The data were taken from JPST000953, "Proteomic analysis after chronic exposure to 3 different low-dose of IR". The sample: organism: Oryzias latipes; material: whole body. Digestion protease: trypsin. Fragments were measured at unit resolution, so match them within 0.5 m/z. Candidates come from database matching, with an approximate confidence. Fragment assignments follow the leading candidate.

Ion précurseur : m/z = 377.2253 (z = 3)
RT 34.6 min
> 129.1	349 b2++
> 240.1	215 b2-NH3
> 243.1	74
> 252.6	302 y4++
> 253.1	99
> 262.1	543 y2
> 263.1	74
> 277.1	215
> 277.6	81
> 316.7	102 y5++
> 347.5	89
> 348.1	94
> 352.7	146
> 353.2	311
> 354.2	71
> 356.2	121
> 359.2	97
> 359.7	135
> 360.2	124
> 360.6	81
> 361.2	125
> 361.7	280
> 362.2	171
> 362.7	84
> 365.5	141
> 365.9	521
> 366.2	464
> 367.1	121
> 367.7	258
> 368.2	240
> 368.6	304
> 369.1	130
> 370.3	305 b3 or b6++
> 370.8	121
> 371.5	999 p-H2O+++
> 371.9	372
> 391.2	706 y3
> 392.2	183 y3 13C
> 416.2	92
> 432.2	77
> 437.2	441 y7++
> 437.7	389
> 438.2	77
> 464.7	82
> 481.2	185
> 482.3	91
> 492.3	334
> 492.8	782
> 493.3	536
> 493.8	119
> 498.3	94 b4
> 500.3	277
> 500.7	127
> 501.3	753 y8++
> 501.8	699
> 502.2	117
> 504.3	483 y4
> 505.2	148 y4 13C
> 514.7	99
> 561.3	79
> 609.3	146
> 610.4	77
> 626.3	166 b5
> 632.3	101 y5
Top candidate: KQIQKLESR (about even) or KQLQKLESR (about even)
These differ only by I and L, which have the same mass.